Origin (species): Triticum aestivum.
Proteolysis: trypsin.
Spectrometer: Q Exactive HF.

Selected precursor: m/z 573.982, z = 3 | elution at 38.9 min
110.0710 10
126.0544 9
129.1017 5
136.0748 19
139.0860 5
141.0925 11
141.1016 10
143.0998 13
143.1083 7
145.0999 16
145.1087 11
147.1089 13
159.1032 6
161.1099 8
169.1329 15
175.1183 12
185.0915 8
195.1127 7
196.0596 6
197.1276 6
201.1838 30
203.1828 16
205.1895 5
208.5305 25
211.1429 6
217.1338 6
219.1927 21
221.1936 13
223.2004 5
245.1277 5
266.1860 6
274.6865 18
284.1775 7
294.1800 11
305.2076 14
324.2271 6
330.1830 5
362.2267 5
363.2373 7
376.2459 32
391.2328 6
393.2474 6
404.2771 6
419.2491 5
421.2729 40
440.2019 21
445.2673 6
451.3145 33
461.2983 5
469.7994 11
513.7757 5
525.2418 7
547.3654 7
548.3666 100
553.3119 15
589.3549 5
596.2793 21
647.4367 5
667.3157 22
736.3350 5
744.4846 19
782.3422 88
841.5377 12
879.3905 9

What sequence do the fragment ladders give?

From precursor m/z 573.982 and charge 3+, the neutral mass comes to 1718.924 Da.

Reading the y ions from the C-terminus, with water plus a proton (19.018) as the start:
y1 451.3145: +432.2967 = K(+304.21)
y2 548.3666: +97.0521 = P
y3 647.4367: +99.0701 = V
y4 744.4846: +97.0479 = P
y5 841.5377: +97.0531 = P
Spacing between the final y ion and MH+: 878.39 = unidentified residues

b ions in order from the N-terminus, measured from a proton (1.007):
b1 376.2459: +375.2386 = A with the terminal +304.21
b2 525.2418: +148.9959 = C(+45.99)
b3 596.2793: +71.0375 = A
b4 667.3157: +71.0364 = A
b5 782.3422: +115.0265 = D
b6 879.3905: +97.0483 = P

The spectrum matches [+304.2054]-AC[+45.9877]AADPPPVPK[+304.2054], whose calculated mass is 1718.931 Da.

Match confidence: confident, 99%
Fragment ions:
- internal PV-CO, 169.1329
- internal PP, 195.1127
- internal PV, 197.1276
- y2++, 274.6865
- internal PPV, 294.1800
- cleaved tag, 305.2076
- b1+, 376.2459
- internal PPPV, 391.2328
- y5++, 421.2729
- y1+, 451.3145
- y6++, 469.7994
- b2+, 525.2418
- y2+, 548.3666
- b3+, 596.2793
- y3+, 647.4367
- b4+, 667.3157
- y4+, 744.4846
- b5+, 782.3422
- y5+, 841.5377
- b6+, 879.3905